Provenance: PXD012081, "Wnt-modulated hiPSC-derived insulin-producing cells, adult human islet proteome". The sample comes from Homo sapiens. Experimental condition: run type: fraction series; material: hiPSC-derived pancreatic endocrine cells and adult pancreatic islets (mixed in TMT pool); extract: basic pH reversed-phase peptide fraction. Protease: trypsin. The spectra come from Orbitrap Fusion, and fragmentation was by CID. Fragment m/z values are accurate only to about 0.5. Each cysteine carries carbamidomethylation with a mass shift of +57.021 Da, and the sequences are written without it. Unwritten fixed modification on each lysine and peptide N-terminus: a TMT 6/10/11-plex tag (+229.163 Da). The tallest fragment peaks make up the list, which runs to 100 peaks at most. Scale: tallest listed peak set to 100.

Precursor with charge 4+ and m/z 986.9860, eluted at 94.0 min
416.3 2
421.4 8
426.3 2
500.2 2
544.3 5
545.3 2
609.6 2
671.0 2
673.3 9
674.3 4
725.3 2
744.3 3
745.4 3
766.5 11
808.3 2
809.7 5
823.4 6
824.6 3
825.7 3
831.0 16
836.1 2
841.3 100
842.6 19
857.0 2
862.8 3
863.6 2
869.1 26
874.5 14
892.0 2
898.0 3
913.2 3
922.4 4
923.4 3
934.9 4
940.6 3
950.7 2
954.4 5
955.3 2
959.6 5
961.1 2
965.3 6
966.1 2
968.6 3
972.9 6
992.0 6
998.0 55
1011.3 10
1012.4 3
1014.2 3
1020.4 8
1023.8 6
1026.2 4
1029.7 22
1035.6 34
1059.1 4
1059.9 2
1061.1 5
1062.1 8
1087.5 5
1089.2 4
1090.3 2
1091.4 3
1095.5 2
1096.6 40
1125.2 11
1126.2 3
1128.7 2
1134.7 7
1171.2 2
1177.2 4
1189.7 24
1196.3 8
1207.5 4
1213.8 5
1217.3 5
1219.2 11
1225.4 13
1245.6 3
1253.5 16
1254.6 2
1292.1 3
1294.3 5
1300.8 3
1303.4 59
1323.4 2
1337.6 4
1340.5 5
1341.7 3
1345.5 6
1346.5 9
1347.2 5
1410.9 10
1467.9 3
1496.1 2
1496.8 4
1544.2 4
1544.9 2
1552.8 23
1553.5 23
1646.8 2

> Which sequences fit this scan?
VSEEAESQQQWDTSKGEQVSQNGLPAEQGSPR - 0.99

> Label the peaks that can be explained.
544.3 y5, 673.3 y6, 744.3 y7, 841.3 y8, 954.4 y9, 1011.3 y10, 1253.5 y12, 1340.5 y13, 1207.5 y21 2+, 1300.8 y22 2+, 745.4 b5, 1345.5 b10, 766.5 b11 2+, 1096.6 b15 2+, 1125.2 b16 2+, 1189.7 b17 2+, 1303.4 b19 2+, 1346.5 b20 2+, 1410.9 b21 2+, 1496.1 b23 2+, 1552.8 b24 2+, 823.4 y8-H2O, 874.5 b6 or b13 2+, 824.6 y8-H2O iso1, 955.3 y9 iso1, 1012.4 y10 iso1, 1254.6 y12 iso1, 1341.7 y13 iso1